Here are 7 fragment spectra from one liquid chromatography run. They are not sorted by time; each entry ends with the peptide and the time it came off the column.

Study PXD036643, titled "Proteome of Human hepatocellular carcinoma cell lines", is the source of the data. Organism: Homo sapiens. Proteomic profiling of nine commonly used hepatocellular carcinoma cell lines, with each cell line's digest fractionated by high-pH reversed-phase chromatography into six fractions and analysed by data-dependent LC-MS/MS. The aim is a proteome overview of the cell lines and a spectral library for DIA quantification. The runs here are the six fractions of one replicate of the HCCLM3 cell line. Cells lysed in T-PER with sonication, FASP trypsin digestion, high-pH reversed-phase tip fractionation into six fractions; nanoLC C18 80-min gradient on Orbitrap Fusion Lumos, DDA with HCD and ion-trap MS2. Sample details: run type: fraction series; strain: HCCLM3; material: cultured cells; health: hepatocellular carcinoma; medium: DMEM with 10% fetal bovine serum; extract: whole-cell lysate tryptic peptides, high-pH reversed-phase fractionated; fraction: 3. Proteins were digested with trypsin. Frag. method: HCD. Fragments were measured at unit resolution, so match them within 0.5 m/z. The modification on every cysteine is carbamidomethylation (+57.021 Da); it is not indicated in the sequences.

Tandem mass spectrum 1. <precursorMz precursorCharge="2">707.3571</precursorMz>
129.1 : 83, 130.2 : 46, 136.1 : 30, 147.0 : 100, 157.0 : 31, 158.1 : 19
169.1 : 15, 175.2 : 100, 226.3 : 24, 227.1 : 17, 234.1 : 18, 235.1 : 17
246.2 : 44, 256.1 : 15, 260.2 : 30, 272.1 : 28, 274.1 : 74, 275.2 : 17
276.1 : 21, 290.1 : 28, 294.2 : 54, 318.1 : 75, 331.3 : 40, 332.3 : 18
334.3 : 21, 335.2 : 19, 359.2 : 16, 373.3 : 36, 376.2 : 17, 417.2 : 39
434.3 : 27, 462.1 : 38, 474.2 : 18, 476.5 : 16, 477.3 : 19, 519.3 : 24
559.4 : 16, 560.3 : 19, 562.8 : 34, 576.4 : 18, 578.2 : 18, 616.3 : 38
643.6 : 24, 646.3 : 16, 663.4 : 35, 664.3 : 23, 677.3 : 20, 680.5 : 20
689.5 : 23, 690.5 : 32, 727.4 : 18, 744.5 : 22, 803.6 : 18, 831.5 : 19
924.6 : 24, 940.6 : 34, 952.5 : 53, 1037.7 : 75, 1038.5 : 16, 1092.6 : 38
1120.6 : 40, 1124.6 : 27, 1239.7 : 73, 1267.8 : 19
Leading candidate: SSDSPPRPQPAFK
Chance of being right: 0.99
Peaks accounted for:
m/z 294.2: y(2)
m/z 940.6: y(8)
m/z 1037.7: y(9)
m/z 519.3: y(9)^2+
m/z 1124.6: y(10)
m/z 562.8: y(10)^2+
m/z 1239.7: y(11)
m/z 175.2: b(2)
m/z 290.1: b(3)
m/z 474.2: b(5)
m/z 727.4: b(7)
m/z 952.5: b(9)
m/z 1120.6: b(11)
m/z 1267.8: b(12)
m/z 129.1: y(1)-18
m/z 276.1: y(2)-18
m/z 157.0: b(2)-18
m/z 272.1: b(3)-18
m/z 359.2: b(4)-18
m/z 147.0: a(2) or y(1)
m/z 1038.5: y(9) isotope
tR = 22.9 min

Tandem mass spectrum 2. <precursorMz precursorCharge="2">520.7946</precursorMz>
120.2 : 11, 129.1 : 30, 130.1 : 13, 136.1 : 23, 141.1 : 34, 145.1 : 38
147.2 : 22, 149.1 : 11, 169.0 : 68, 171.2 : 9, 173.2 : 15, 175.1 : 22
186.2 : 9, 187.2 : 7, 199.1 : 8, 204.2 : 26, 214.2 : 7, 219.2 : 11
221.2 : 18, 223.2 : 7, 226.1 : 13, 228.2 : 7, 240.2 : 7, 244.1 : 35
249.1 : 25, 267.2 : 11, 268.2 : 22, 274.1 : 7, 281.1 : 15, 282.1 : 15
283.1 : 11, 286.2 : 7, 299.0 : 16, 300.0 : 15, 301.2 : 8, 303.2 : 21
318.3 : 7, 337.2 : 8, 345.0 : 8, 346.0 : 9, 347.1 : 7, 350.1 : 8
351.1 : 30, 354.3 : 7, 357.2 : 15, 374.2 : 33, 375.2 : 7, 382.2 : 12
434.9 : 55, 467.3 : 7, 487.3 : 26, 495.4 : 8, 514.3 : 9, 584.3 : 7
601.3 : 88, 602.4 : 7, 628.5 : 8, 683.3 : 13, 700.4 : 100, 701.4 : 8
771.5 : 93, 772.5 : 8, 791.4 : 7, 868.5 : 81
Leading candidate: TAPAVNLAGAR
Chance of being right: 0.99
Peaks accounted for:
m/z 175.1: y(1)
m/z 303.2: y(3)
m/z 374.2: y(4)
m/z 487.3: y(5)
m/z 244.1: y(5)^2+
m/z 601.3: y(6)
m/z 700.4: y(7)
m/z 771.5: y(8)
m/z 868.5: y(9)
m/z 434.9: y(9)^2+
m/z 173.2: b(2)
m/z 228.2: y(2)-18
m/z 286.2: y(3)-17
m/z 357.2: y(4)-17
m/z 584.3: y(6)-17
m/z 145.1: a(2)
m/z 375.2: y(4) isotope
m/z 602.4: y(6) isotope
m/z 701.4: y(7) isotope
m/z 772.5: y(8) isotope
tR = 29.9 min

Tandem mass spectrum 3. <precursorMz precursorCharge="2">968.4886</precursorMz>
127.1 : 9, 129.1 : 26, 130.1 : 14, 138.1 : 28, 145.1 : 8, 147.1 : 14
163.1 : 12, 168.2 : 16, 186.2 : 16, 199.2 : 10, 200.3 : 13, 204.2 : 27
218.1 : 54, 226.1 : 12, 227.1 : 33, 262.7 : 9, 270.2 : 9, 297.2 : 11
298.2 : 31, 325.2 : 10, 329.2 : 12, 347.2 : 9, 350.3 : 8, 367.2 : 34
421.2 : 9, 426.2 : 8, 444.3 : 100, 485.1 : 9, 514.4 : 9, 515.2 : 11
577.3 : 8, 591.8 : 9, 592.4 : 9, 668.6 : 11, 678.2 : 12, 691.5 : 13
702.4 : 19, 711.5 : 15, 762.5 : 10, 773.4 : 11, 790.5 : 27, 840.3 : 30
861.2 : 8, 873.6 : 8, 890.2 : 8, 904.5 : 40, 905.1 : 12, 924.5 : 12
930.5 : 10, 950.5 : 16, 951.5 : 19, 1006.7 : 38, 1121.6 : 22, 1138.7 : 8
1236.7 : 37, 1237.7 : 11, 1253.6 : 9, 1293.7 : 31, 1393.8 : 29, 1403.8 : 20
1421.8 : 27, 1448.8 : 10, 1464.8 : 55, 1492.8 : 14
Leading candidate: PLRPQVVTDDDGQAPEAK
Chance of being right: 0.99
Peaks accounted for:
m/z 147.1: y(1)
m/z 218.1: y(2)
m/z 347.2: y(3)
m/z 444.3: y(4)
m/z 515.2: y(5)
m/z 930.5: y(9)
m/z 367.2: b(3)
m/z 592.4: b(5)
m/z 691.5: b(6)
m/z 790.5: b(7)
m/z 1006.7: b(9)
m/z 1121.6: b(10)
m/z 1236.7: b(11)
m/z 1293.7: b(12)
m/z 1421.8: b(13)
m/z 711.5: b(13)^2+
m/z 1492.8: b(14)
m/z 129.1: y(1)-18
m/z 329.2: y(3)-18
m/z 426.2: y(4)-18
m/z 350.3: b(3)-17
m/z 873.6: b(8)-18
m/z 1403.8: b(13)-18
m/z 762.5: a(7)
m/z 1393.8: a(13)
m/z 1464.8: a(14)
m/z 1237.7: b(11) isotope
tR = 28.7 min

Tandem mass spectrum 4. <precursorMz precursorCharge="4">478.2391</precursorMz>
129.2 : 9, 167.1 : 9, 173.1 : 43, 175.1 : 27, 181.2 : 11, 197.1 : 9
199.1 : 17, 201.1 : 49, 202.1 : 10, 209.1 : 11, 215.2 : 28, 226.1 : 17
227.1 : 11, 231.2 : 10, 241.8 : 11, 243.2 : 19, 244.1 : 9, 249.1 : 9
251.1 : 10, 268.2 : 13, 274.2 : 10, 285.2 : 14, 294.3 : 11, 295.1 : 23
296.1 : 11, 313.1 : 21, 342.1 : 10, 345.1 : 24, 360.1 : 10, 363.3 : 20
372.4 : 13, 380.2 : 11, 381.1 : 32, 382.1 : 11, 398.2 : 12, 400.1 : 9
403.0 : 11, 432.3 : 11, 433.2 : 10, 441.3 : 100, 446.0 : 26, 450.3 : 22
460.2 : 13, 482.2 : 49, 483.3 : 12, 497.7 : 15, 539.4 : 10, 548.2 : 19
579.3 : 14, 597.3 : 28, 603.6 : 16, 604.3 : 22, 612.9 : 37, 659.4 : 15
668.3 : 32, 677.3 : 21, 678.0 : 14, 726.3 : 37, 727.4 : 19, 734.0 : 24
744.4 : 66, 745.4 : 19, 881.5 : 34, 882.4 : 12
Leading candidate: ENSLLEETLHFDHAVR
Chance of being right: 0.99
Peaks accounted for:
m/z 175.1: y(1)
m/z 274.2: y(2)
m/z 345.1: y(3)
m/z 173.1: y(3)^2+
m/z 482.2: y(4)
m/z 241.8: y(4)^2+
m/z 597.3: y(5)
m/z 744.4: y(6)
m/z 881.5: y(7)
m/z 441.3: y(7)^2+
m/z 497.7: y(8)^2+
m/z 548.2: y(9)^2+
m/z 612.9: y(10)^2+
m/z 677.3: y(11)^2+
m/z 734.0: y(12)^2+
m/z 726.3: y(6)-18
m/z 226.1: b(2)-18
m/z 313.1: b(3)-18
m/z 668.3: b(6)-18 or y(11)-18^2+
m/z 483.3: y(4) isotope
m/z 727.4: y(6)-18 isotope
m/z 745.4: y(6) isotope
m/z 882.4: y(7) isotope
tR = 59.7 min

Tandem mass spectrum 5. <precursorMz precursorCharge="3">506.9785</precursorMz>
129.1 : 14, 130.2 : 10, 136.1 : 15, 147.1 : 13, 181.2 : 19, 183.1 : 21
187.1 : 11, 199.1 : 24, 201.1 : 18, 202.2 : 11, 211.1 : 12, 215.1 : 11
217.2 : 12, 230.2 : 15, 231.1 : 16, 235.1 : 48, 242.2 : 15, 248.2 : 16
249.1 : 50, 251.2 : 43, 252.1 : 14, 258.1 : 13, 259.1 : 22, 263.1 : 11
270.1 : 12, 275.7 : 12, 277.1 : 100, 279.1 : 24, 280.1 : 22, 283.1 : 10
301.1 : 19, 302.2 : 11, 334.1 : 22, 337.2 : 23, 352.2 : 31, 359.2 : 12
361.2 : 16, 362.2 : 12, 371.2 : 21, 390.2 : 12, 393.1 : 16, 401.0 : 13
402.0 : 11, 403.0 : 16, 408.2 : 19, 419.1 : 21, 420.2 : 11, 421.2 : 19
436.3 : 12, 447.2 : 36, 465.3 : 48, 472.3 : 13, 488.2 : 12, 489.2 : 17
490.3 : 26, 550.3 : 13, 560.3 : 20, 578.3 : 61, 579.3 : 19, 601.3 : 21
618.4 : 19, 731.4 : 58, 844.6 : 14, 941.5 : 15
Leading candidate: LHTIIPLLQELTK
Chance of being right: 0.99
Peaks accounted for:
m/z 147.1: y(1)
m/z 248.2: y(2)
m/z 361.2: y(3)
m/z 181.2: y(3)^2+
m/z 490.3: y(4)
m/z 618.4: y(5)
m/z 731.4: y(6)
m/z 844.6: y(7)
m/z 941.5: y(8)
m/z 251.2: b(2)
m/z 352.2: b(3)
m/z 465.3: b(4)
m/z 578.3: b(5)
m/z 129.1: y(1)-18
m/z 230.2: y(2)-18
m/z 601.3: y(5)-17
m/z 334.1: b(3)-18
m/z 447.2: b(4)-18
m/z 550.3: a(5)
m/z 579.3: b(5) isotope
tR = 73.5 min

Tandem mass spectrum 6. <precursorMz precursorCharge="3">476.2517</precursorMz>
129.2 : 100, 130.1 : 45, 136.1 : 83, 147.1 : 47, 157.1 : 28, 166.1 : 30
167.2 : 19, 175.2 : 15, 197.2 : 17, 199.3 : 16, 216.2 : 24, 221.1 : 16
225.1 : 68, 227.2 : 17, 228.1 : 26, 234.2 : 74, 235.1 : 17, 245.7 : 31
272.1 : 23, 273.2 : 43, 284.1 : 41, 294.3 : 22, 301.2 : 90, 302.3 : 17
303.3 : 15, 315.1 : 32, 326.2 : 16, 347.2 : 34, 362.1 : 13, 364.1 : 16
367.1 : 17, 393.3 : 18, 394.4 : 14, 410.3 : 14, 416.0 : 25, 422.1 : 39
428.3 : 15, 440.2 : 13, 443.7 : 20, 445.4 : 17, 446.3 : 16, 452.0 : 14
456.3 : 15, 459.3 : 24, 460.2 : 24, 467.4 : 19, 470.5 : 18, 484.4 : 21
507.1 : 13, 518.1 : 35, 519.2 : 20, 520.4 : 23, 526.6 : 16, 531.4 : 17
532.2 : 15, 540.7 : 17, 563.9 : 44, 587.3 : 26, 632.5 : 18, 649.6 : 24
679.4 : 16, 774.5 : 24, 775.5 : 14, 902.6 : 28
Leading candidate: YHSHKDQALLSK
Chance of being right: 0.99
Peaks accounted for:
m/z 147.1: y(1)
m/z 234.2: y(2)
m/z 347.2: y(3)
m/z 531.4: y(5)
m/z 774.5: y(7)
m/z 902.6: y(8)
m/z 452.0: y(8)^2+
m/z 520.4: y(9)^2+
m/z 563.9: y(10)^2+
m/z 632.5: y(11)^2+
m/z 422.1: y(11)^3+
m/z 301.2: b(2)
m/z 484.4: b(8)^2+
m/z 540.7: b(9)^2+
m/z 129.2: y(1)-18
m/z 216.2: y(2)-18
m/z 273.2: a(2)
m/z 470.5: precursor-18^3+
m/z 136.1: imm Y
m/z 775.5: y(7) isotope
tR = 12.0 min

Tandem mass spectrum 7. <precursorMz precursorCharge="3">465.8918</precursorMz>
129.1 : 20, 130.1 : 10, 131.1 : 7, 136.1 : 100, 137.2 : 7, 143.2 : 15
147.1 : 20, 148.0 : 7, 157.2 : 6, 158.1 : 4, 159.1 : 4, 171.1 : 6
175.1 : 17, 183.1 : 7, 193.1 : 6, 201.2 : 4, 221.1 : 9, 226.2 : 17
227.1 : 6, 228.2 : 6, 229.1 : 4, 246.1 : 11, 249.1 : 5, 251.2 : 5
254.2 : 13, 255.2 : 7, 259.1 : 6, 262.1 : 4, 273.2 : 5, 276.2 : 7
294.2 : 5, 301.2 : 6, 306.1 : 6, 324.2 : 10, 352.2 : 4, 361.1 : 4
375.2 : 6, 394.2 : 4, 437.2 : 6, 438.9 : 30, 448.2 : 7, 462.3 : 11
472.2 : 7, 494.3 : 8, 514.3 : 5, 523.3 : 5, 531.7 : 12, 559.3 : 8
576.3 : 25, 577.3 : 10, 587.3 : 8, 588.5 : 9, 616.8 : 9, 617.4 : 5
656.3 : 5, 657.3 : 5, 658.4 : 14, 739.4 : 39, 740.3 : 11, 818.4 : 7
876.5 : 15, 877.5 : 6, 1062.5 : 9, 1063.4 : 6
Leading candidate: YGLGEHYNSVTR
Chance of being right: 0.99
Peaks accounted for:
m/z 175.1: y(1)
m/z 276.2: y(2)
m/z 375.2: y(3)
m/z 462.3: y(4)
m/z 576.3: y(5)
m/z 739.4: y(6)
m/z 876.5: y(7)
m/z 438.9: y(7)^2+
m/z 1062.5: y(9)
m/z 531.7: y(9)^2+
m/z 588.5: y(10)^2+
m/z 616.8: y(11)^2+
m/z 221.1: b(2)
m/z 657.3: b(6)
m/z 559.3: y(5)-17
m/z 494.3: y(8)-18^2+
m/z 193.1: a(2)
m/z 306.1: a(3)
m/z 136.1: imm Y
m/z 577.3: y(5) isotope
m/z 740.3: y(6) isotope
m/z 877.5: y(7) isotope
m/z 1063.4: y(9) isotope
tR = 28.3 min